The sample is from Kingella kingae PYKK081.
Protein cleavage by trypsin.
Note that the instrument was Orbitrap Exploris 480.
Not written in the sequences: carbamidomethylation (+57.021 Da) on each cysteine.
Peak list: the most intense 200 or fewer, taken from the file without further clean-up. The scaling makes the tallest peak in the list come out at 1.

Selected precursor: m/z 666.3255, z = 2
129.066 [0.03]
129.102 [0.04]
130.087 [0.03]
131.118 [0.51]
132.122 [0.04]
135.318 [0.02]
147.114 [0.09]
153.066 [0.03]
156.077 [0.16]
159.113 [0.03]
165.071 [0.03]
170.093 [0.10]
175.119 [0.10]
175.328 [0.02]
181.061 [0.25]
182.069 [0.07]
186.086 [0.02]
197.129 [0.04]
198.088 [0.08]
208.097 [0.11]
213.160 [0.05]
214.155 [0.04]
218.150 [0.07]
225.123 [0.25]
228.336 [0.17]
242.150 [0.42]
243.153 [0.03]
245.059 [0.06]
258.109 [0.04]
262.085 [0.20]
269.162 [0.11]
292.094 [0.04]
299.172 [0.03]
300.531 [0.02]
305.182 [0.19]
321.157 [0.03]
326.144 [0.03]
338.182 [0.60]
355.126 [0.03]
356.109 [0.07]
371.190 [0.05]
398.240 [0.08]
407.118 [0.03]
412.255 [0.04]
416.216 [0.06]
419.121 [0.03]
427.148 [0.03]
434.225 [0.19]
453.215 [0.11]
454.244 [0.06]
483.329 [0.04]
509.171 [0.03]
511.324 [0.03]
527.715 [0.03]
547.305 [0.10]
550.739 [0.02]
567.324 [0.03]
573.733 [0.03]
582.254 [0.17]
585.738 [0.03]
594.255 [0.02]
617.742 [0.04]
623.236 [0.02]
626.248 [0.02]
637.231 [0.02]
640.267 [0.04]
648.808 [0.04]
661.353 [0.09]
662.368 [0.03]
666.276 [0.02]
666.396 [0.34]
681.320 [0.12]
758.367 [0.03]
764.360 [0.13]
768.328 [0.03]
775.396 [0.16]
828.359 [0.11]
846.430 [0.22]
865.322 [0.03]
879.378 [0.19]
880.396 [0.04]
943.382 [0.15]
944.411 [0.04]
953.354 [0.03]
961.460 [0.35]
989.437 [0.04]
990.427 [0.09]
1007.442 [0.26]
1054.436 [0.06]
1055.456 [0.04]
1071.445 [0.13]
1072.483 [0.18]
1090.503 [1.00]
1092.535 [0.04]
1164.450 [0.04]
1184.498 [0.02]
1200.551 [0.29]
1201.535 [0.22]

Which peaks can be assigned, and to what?
147.114 is y1 +K | 218.150 is y2 +A | 305.182 is y3 +S | 434.225 is y4 +E | 547.305 is y5 +I | 661.353 is y6 +N | 775.396 is y7 +N | 846.430 is y8 +A | 961.460 is y9 +D | 1090.503 is y10 +E | 242.150 is b2 +LQ | 371.190 is b3 +E | 129.102 is y1-H2O | 130.087 is y1-NH3 | 416.216 is y4-H2O | 758.367 is y7-NH3 | 1072.483 is y10-H2O | 1200.551 is y11-H2O | 1201.535 is y11-NH3 | 225.123 is b2-NH3 | 214.155 is a2 | 186.086 is internal AN | 258.109 is internal QE | 243.153 is b2 13C

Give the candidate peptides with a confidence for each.
* LQEDANNIESAK (99%)
Another precursor seems to contribute: NM[Oxidation]QDM[Oxidation]VEDYR/2 at m/z 666.76, with 175.119 is y1 | 262.085 is b2 | 338.182 is y2 | 582.254 is y4 | 681.320 is y5 | 828.359 is y6 | 943.382 is y7 | 1071.445 is y8